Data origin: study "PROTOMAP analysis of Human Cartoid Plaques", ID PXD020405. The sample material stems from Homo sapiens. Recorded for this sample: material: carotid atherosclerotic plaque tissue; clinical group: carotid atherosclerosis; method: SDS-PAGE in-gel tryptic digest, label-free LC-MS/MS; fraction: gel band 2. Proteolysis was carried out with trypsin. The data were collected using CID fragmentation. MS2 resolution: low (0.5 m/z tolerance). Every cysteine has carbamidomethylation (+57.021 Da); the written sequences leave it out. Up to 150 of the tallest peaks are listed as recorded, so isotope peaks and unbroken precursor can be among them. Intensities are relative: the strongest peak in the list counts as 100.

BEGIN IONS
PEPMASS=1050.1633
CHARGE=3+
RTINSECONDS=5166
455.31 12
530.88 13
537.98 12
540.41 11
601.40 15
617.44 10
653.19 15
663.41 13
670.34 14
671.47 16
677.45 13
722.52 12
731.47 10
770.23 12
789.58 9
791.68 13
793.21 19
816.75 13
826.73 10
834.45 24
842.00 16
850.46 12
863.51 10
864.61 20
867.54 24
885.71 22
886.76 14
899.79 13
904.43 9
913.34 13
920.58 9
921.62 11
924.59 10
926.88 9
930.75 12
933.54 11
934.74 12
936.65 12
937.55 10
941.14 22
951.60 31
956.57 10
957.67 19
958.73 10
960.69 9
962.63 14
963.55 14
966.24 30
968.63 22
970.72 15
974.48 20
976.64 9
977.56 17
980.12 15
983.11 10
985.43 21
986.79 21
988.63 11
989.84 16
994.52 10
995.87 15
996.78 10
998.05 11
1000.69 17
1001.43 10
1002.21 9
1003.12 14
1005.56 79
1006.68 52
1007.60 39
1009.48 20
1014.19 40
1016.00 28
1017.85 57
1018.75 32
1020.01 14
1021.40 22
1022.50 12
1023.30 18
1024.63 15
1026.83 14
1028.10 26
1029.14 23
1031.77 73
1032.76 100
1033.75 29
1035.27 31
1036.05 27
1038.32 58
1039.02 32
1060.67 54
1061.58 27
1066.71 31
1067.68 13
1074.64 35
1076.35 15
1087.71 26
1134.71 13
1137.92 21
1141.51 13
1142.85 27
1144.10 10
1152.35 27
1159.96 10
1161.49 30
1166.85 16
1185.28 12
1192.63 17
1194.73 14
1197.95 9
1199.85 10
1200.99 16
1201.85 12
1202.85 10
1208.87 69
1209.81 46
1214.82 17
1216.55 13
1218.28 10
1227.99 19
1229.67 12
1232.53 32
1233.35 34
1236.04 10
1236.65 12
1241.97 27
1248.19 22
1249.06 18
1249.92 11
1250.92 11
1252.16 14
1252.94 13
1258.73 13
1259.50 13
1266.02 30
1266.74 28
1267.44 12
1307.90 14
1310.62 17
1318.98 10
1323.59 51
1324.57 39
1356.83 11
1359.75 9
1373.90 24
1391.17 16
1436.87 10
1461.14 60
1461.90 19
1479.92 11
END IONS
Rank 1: QSGQTDPLQKEELQSGVDAAN(+0.98)SAAQQYQR (95%)
Elemental formula: C129H206N40O52
Precursor mass error: -0.8 ppm
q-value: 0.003
Protein: Ras GTPase-activating-like protein IQGAP1 (IQGAP1, P46940)
Fragment assignments: b6 617.44, y5 722.52, y7 864.61, y8 951.60, y9 1066.71, y9 M+1 1067.68, y11 1208.87, y11 M+1 1209.81, y22++ 1218.28, y23++ 1266.74, y12 1323.59, y14 1479.92